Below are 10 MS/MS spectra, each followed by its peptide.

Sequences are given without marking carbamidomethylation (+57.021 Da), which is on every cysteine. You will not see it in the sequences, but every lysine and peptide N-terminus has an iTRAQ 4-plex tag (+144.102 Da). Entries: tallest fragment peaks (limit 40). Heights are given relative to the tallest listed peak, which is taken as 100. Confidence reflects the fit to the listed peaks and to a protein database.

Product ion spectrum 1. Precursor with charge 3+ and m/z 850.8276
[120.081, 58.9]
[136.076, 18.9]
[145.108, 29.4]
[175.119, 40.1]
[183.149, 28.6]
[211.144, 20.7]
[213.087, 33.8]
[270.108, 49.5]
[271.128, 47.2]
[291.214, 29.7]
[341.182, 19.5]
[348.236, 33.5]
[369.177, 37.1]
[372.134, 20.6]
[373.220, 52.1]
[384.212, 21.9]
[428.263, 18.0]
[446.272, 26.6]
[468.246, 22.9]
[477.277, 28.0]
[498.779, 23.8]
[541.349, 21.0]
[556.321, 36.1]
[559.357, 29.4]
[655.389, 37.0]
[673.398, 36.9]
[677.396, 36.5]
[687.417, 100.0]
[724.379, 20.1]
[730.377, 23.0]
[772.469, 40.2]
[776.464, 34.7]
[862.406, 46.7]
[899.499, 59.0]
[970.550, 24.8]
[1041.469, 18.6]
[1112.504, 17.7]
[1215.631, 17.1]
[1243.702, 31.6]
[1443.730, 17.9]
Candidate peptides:
* SLTIQPDPIVVPGDVVVSLEGK - 0.90
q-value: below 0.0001
From protein: Ganglioside GM2 activator (Gm2a, Q60648)
Protein positions: 50-71
Taxon: Mus musculus
Fragment assignments: 145.108: tag ion, 270.108: int(PGD), 291.214: y1, 348.236: y2, 369.177: int(VPGD), 428.263: b3-H2O, 446.272: b3, 468.246: int(PGDVV), 477.277: y3, 541.349: b4-H2O, 559.357: b4, 677.396: y5, 687.417: b5, 776.464: y6, 899.499: b7, 1243.702: y11

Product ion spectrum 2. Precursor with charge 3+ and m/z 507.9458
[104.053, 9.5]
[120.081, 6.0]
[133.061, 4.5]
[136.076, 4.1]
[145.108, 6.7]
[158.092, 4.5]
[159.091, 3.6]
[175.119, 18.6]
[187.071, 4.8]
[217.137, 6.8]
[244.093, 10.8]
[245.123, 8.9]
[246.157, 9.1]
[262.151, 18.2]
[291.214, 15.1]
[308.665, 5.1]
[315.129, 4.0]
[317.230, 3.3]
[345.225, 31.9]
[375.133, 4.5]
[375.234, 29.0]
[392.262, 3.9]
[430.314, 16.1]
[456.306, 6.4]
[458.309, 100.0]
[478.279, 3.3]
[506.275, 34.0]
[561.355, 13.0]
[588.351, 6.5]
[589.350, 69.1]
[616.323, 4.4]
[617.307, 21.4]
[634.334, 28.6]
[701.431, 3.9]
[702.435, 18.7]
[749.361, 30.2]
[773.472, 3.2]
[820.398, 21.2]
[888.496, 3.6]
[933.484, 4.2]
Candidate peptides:
* TVLMLADQMISR - 0.99
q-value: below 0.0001
From protein: Casein kinase I isoform alpha (Csnk1a1, Q8BK63)
Protein positions: 112-123
Taxon: Mus musculus
Fragment assignments: 104.053: M immonium, 145.108: tag ion, 158.092: y1-NH3, 175.119: y1, 187.071: int(AD), 244.093: int(DQ), 245.123: y2-NH3, 246.157: b1, 262.151: y2, 308.665: y5-H2O++, 315.129: int(ADQ), 317.230: a2, 345.225: b2, 375.133: int(DQM), 375.234: y3, 430.314: a3, 458.309: b3, 506.275: y4, 561.355: a4, 589.350: b4, 616.323: y5-H2O, 617.307: y5-NH3, 634.334: y5, 702.435: b5, 749.361: y6, 773.472: b6, 820.398: y7, 888.496: b7, 933.484: y8

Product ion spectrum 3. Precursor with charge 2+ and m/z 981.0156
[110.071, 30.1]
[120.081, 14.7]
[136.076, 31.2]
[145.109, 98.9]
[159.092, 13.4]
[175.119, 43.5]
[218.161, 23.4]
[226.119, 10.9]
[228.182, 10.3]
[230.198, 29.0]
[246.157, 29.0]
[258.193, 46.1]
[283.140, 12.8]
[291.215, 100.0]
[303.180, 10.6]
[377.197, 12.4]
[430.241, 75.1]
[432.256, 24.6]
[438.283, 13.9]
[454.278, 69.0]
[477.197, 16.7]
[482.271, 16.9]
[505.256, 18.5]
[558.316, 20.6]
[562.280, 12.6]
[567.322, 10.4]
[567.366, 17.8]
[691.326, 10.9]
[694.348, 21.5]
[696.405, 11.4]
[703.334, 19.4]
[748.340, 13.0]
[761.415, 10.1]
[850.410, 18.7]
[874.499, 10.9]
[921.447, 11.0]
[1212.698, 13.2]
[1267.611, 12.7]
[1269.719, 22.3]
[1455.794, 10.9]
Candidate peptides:
* IWNYESNTLELYK - 0.98
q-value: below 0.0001
From protein: Cilia- and flagella-associated protein 57 (Cfap57, Q9D180)
Protein positions: 414-426
Taxon: Mus musculus
Fragment assignments: 136.076: Y immonium, 145.109: tag ion, 159.092: W immonium, 230.198: a1, 258.193: b1, 291.215: y1, 454.278: y2, 558.316: b3, 567.366: y3, 696.405: y4
Further peaks fit a co-eluting peptide: TMQGEGPQLLLSEAVSR/2 at m/z 980.52, with 175.119: y1, 377.197: b2, 432.256: y4, 505.256: b3, 562.280: b4, 748.340: b6, 761.415: y7, 874.499: y8, 1212.698: y11, 1269.719: y12

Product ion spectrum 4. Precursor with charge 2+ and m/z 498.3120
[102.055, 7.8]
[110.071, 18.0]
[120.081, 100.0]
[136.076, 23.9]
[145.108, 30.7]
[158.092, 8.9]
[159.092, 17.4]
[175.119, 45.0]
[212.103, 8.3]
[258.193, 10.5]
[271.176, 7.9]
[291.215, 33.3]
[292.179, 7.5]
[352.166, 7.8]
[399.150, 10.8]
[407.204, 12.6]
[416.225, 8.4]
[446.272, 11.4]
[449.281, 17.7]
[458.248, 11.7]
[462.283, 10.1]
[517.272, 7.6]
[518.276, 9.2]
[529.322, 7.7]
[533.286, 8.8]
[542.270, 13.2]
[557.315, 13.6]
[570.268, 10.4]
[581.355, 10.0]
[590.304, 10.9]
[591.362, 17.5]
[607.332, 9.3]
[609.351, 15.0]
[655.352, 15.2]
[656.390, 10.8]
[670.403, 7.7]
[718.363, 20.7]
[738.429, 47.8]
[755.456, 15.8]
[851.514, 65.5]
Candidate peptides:
* LFGFVLR - 0.99
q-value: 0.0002
From protein: DCC-interacting protein 13-alpha (Appl1, Q8K3H0)
Protein positions: 582-588
Taxon: Mus musculus
Fragment assignments: 120.081: F immonium, 145.108: tag ion, 158.092: y1-NH3, 175.119: y1, 258.193: b1, 271.176: y2-NH3, 352.166: int(FGF), 462.283: b3, 581.355: a4, 591.362: y5, 609.351: b4, 738.429: y6

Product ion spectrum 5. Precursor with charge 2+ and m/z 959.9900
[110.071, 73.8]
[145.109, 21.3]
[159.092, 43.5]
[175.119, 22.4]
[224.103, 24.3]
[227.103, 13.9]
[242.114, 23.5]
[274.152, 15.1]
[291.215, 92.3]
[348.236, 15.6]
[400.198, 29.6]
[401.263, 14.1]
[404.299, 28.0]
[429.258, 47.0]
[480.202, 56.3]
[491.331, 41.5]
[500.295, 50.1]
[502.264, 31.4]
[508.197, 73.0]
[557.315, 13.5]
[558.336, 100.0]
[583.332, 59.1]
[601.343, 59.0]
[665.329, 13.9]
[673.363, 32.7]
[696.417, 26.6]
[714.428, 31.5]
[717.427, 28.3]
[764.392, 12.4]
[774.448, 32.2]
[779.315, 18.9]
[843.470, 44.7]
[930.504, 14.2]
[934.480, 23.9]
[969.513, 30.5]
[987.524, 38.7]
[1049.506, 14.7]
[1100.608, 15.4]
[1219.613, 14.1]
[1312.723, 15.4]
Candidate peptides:
* EIDYMFLVGTEEGK - 0.90
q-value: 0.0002
From protein: Dynein axonemal intermediate chain 1 (Dnai1, Q8C0M8)
Protein positions: 508-521
Taxon: Mus musculus
Fragment assignments: 145.109: tag ion, 274.152: b1, 291.215: y1, 348.236: y2, 502.264: b3, 665.329: b4, 764.392: y6

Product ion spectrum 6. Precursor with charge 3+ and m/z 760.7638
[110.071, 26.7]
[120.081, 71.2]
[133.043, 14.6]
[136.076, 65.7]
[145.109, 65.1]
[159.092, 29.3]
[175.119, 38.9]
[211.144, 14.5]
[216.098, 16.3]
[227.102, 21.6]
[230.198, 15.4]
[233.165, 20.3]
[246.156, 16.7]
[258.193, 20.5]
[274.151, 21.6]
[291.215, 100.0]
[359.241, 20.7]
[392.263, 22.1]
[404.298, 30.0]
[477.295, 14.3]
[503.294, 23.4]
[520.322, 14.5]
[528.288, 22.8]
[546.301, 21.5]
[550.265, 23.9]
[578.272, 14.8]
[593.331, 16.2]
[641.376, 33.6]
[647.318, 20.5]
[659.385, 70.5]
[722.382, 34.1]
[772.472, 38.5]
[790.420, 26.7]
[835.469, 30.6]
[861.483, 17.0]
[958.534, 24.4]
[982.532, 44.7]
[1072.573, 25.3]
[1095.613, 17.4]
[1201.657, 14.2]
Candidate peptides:
* QATTIIADNIIFLSDQTK - 0.99
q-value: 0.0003
From protein: Single-stranded DNA-binding protein (Ssbp1, Q8R2K3)
Protein positions: 128-145
Taxon: Mus musculus
Fragment assignments: 120.081: F immonium, 145.109: tag ion, 291.215: y1, 392.263: y2, 503.294: y3-NH3, 520.322: y3, 528.288: b4-H2O, 546.301: b4, 641.376: b5-H2O, 659.385: b5, 722.382: y5, 772.472: b6, 835.469: y6, 958.534: b8, 982.532: y7, 1072.573: b9, 1095.613: y8

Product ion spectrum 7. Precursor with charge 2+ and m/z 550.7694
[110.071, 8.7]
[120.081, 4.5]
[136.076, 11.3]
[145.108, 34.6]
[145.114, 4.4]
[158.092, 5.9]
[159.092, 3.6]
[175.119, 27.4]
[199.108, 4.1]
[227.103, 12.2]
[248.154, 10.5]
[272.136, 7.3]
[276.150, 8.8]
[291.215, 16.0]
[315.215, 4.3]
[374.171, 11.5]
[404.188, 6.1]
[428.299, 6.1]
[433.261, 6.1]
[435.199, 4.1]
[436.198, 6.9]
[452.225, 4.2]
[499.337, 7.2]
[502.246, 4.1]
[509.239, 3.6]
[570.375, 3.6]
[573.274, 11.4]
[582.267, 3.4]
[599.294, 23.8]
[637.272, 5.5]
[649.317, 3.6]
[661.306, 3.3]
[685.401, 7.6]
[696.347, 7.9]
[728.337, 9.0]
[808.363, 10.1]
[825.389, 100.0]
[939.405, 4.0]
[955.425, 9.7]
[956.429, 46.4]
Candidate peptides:
* MPEFYNR - 0.99
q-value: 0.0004
From protein: Argininosuccinate synthase (Ass1, P16460)
Protein positions: 147-153
Taxon: Mus musculus
Fragment assignments: 120.081: F immonium, 136.076: Y immonium, 145.108: tag ion, 158.092: y1-NH3, 175.119: y1, 199.108: int(PE-CO), 227.103: int(PE), 248.154: a1, 272.136: y2-NH3, 276.150: b1, 374.171: int(PEF), 435.199: y3-NH3, 452.225: y3, 502.246: b3, 582.267: y4-NH3, 599.294: y4, 649.317: b4, 728.337: y5, 808.363: y6-NH3, 825.389: y6

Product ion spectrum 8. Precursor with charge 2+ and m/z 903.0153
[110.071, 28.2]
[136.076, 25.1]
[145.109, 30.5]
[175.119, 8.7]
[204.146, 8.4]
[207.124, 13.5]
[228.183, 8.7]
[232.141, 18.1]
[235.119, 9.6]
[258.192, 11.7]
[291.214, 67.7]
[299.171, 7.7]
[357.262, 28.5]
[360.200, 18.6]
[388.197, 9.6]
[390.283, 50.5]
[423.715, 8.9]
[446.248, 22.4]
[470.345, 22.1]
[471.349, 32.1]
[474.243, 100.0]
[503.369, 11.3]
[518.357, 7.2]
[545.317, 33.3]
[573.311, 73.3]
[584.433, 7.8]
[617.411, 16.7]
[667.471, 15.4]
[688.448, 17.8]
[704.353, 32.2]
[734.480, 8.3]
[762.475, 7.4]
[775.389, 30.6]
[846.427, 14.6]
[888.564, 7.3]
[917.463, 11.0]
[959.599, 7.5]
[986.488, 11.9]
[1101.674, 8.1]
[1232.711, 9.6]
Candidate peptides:
* SQNVMAAASIANIVK - 0.99
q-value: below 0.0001
From protein: T-complex protein 1 subunit alpha (Tcp1, P11983)
Protein positions: 19-33
Taxon: Mus musculus
Fragment assignments: 145.109: tag ion, 204.146: a1, 232.141: b1, 291.214: y1, 299.171: int(IAN), 360.200: b2, 390.283: y2, 446.248: a3, 474.243: b3, 503.369: y3, 545.317: a4, 573.311: b4, 617.411: y4, 688.448: y5, 704.353: b5, 775.389: b6, 846.427: b7, 888.564: y7, 917.463: b8, 959.599: y8, 986.488: b9-H2O, 1101.674: y10, 1232.711: y11

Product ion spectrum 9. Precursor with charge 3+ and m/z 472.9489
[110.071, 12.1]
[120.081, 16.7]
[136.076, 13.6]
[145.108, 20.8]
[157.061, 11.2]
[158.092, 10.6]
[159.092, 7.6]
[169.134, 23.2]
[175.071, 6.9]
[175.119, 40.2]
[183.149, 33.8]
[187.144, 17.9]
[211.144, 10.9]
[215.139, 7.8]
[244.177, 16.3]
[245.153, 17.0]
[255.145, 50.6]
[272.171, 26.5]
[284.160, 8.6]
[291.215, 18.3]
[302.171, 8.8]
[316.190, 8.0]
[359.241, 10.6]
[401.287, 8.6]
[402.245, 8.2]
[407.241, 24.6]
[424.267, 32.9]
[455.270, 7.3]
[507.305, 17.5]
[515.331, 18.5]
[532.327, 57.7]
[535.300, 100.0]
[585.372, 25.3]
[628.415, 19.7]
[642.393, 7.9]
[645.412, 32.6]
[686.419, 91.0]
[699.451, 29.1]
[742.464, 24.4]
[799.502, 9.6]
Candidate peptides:
* VYQPVTISIPR - 0.99
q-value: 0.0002
From protein: Dynein axonemal heavy chain 3 (Dnah3, Q8BW94)
Protein positions: 100-110
Taxon: Mus musculus
Fragment assignments: 136.076: Y immonium, 145.108: tag ion, 158.092: y1-NH3, 175.119: y1, 183.149: int(IP-CO), 187.144: int(TI-CO), 211.144: int(IP), 215.139: int(TI), 244.177: b1, 255.145: y2-NH3, 272.171: y2, 284.160: int(TIS-H2O), 302.171: int(TIS), 407.241: b2, 507.305: a3, 535.300: b3, 585.372: y5, 686.419: y6

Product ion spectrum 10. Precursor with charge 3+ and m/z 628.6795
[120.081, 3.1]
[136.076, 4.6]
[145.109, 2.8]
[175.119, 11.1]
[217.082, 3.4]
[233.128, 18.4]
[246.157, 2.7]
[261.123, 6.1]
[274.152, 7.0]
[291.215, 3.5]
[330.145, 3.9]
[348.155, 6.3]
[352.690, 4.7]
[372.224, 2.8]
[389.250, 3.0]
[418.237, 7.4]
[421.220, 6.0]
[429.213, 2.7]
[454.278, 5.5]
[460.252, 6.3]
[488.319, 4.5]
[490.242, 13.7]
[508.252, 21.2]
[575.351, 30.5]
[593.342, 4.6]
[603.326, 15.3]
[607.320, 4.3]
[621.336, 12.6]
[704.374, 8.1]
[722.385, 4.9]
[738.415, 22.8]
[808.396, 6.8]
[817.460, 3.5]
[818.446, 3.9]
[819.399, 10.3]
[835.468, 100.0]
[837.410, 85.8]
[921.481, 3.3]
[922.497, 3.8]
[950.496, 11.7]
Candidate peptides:
* EFSITDLVPYSVTLR - 0.99
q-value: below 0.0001
From protein: Heat shock 70 kDa protein 4L (Hspa4l, P48722)
Protein positions: 391-405
Taxon: Mus musculus
Fragment assignments: 120.081: F immonium, 136.076: Y immonium, 145.109: tag ion, 175.119: y1, 217.082: int(TD), 233.128: int(PY-CO), 246.157: a1, 261.123: int(PY), 274.152: b1, 330.145: int(PYS-H2O), 348.155: int(PYS), 372.224: y3-NH3, 389.250: y3, 418.237: y7++, 421.220: b2, 488.319: y4, 490.242: b3-H2O, 508.252: b3, 575.351: y5, 593.342: a4, 603.326: b4-H2O, 621.336: b4, 704.374: b5-H2O, 722.385: b5, 738.415: y6, 817.460: y7-H2O, 818.446: y7-NH3, 819.399: b6-H2O, 835.468: y7, 837.410: b6, 922.497: a7, 950.496: b7

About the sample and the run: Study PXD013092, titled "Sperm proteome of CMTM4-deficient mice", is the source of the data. The sample originates from Mus musculus. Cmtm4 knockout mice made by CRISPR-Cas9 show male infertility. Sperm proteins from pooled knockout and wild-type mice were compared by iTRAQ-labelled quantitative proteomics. Sample details: material: sperm; itraq mix: Cmtm4 knockout and wild type. Enzyme: trypsin. Spectrometer: Q Exactive.